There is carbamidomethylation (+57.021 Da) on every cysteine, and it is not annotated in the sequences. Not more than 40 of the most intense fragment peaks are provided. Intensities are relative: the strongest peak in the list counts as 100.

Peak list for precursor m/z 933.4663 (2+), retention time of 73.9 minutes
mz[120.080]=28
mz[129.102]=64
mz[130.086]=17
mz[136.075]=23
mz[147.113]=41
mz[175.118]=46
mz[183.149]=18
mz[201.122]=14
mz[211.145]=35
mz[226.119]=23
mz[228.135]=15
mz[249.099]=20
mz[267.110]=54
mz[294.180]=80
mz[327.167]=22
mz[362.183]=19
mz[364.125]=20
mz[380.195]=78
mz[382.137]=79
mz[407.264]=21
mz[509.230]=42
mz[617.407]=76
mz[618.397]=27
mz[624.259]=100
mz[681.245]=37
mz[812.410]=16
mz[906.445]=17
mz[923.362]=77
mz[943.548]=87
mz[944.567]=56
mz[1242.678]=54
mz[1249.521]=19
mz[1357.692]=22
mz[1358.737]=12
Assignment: LEHEDPSDPQTPLIFK (confident)
Modified residues: none; Formula: C84H128N20O28; Calculated monoisotopic mass: 1864.9207 Da; Bond coverage: 9 of 15; From protein: Presequence protease, mitochondrial (Pitrm1, A0A0G2K6D5); Location: 183-198; Taxon: Rattus norvegicus; Precursor neutral mass: 1864.918 Da
Ion assignments:
mz[120.080]=28 (imm F)
mz[129.102]=64 (y1-H2O+)
mz[130.086]=17 (y1-NH3+)
mz[136.075]=23 (?)
mz[147.113]=41 (y1+)
mz[175.118]=46 (?)
mz[183.149]=18 (internal PL-CO)
mz[201.122]=14 (?)
mz[211.145]=35 (internal PL)
mz[226.119]=23 (internal PQ)
mz[228.135]=15 (?)
mz[249.099]=20 (internal EH-H2O)
mz[267.110]=54 (internal EH)
mz[294.180]=80 (y2+)
mz[327.167]=22 (internal PQT)
mz[362.183]=19 (b3-H2O+)
mz[364.125]=20 (internal HED-H2O)
mz[380.195]=78 (b3+)
mz[382.137]=79 (internal HED)
mz[407.264]=21 (y3+)
mz[509.230]=42 (b4+)
mz[617.407]=76 (y5+)
mz[618.397]=27 (?)
mz[624.259]=100 (b5+)
mz[681.245]=37 (?)
mz[812.410]=16 (y14++)
mz[906.445]=17 (?)
mz[923.362]=77 (b8+)
mz[943.548]=87 (y8+)
mz[944.567]=56 (?)
mz[1242.678]=54 (y11+)
mz[1249.521]=19 (b11+)
mz[1357.692]=22 (y12+)
mz[1358.737]=12 (?)

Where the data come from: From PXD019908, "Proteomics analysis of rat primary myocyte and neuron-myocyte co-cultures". The material is from Rattus norvegicus. Protease: trypsin. The instrument was Q Exactive.